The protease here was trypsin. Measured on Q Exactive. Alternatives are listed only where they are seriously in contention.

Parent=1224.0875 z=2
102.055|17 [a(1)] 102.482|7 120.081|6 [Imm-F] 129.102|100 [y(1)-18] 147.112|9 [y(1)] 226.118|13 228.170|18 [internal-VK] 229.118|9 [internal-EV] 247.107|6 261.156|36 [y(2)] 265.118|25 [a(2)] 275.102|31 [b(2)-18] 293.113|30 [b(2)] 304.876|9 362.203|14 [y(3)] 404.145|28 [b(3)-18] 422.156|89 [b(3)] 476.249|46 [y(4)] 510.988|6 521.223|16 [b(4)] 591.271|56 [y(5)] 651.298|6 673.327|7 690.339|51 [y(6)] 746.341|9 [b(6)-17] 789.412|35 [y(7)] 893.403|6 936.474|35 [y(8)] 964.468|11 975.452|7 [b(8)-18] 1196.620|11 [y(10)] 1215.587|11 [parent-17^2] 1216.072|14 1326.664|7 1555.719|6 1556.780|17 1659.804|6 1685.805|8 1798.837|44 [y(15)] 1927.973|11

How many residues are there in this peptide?
A total of 20 residues.

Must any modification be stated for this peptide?
None.

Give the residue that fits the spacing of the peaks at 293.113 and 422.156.
The two peaks differ by 129.043; this matches glutamate (E), residue mass 129.043.

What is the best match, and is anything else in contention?
EYEVKNETEEFLFVVDNTNK [very high]